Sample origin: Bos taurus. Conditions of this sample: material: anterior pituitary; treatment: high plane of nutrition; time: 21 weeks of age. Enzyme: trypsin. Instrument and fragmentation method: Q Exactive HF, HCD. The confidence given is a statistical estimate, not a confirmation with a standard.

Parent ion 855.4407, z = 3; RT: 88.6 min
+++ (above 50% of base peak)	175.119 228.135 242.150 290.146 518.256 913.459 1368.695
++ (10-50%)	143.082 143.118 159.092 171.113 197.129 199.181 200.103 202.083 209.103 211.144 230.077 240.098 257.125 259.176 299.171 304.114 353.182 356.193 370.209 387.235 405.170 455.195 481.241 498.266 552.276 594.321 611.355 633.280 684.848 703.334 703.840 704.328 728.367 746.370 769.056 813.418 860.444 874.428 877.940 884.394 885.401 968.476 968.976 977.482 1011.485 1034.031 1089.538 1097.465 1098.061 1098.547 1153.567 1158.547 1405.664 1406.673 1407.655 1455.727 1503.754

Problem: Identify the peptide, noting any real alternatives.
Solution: AAVQQLQAEGLSPLFHQLDIDDR (confidence 99%)

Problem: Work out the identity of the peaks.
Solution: 175.119 (y1) | 290.146 (y2) | 405.170 (y3) | 518.256 (y4) | 633.280 (y5) | 746.370 (y6) | 874.428 (y7) | 1011.485 (y8) | 1158.547 (y9) | 1368.695 (y11) | 684.848 (y11^2) | 1455.727 (y12) | 728.367 (y12^2) | 813.418 (y14^2) | 877.940 (y15^2) | 913.459 (y16^2) | 977.482 (y17^2) | 1034.031 (y18^2) | 1098.061 (y19^2) | 143.082 (b2) | 242.150 (b3) | 370.209 (b4) | 498.266 (b5) | 611.355 (b6) | 968.476 (y17-H2O^2) | 968.976 (y17-NH3^2) | 1089.538 (y19-NH3^2) | 1153.567 (y20-NH3^2) | 353.182 (b4-NH3) | 481.241 (b5-NH3) | 594.321 (b6-NH3) | 143.118 (int AV-CO) | 171.113 (int AV) | 200.103 (int QA) | 211.144 (int PL) | 228.135 (int VQ) | 257.125 (int QQ) | 299.171 (int AVQ) | 356.193 (int VQQ)

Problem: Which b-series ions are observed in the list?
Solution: b2, b3, b4, b5 and b6.

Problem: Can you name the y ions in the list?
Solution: y1, y2, y3, y4, y5, y6, y7, y8, y9, y11, y12, y14, y15, y16, y17, y18 and y19.

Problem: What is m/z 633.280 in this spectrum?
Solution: The ion y5 accounts for m/z 633.280: the last 5 residues (DIDDR), charge 1+.